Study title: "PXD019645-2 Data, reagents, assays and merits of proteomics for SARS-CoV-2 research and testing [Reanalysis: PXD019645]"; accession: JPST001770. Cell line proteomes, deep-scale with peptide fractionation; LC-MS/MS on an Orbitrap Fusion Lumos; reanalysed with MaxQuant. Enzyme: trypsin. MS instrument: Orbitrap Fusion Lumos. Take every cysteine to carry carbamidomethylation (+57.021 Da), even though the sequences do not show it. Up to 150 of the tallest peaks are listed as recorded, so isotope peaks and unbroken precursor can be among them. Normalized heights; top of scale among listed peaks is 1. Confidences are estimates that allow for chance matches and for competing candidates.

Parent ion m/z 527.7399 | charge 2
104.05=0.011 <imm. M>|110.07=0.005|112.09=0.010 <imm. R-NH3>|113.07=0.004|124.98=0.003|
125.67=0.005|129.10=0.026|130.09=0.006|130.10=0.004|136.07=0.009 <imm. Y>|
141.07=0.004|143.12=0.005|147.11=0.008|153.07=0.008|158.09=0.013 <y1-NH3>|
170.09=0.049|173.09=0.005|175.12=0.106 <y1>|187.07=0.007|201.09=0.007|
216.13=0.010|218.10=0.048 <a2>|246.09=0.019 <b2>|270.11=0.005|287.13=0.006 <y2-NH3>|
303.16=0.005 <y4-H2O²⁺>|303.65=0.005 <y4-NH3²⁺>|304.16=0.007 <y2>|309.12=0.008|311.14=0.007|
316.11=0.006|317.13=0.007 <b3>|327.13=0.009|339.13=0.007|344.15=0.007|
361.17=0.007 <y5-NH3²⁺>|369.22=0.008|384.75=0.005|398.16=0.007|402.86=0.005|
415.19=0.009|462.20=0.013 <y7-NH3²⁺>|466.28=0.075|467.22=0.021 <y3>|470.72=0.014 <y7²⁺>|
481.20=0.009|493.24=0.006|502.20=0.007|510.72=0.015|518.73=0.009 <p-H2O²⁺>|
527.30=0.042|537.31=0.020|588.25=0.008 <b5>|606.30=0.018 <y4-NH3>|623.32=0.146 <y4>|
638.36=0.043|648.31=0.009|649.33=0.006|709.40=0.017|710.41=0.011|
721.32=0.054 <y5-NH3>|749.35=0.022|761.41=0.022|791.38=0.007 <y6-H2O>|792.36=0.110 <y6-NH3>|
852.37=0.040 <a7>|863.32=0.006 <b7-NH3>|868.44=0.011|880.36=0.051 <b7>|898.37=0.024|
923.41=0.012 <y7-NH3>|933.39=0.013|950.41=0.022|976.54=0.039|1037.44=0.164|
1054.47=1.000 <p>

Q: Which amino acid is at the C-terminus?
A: The residue is arginine (R).

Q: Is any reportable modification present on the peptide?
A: The answer is no.

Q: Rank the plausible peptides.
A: NMADRYER, probability 0.99

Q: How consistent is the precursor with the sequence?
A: The theoretical m/z is 527.7404, which gives an error of -0.9 ppm.

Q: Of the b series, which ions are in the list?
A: b2, b3, b5 and b7.